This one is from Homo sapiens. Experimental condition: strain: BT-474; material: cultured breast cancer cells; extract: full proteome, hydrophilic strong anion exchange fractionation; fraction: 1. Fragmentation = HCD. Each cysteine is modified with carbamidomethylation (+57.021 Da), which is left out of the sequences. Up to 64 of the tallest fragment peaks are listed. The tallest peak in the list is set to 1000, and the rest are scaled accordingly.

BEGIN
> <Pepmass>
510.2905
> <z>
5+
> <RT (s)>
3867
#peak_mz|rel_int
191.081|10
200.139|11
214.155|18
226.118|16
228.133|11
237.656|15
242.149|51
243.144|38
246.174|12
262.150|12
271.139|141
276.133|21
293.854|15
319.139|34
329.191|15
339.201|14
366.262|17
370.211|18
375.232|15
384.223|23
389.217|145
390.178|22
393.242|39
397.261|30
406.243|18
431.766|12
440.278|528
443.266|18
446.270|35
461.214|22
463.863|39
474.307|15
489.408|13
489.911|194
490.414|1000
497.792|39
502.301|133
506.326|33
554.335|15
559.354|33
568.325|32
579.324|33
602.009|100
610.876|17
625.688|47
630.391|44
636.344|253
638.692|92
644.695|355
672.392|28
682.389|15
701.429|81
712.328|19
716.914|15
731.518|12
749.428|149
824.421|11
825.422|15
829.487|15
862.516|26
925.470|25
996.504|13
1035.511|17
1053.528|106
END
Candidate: (ac)-DVFVIGATNRPDLLDPALLRPGR - 90%
Share of listed intensity explained: 29%
Cleavages seen: 11 of 22
Species: Homo sapiens
Neutral mass: 2546.416 Da
Stretches of unproven order: D1-V4, N9-R10, P11-D12, P16-R20, P21-R23
Matched peaks: internal-IGA at 242.149, y8+++ at 293.854, y3 at 329.191, y8-NH3++ at 431.766, y8++ at 440.278, y9++ at 497.792, y10++ at 554.335, y15+++ at 568.325, y16+++ at 602.009, y11++ at 610.876, y17+++ at 625.688, y18+++ at 644.695, y19+++ at 682.389, y13++ at 716.914, y8-NH3 at 862.516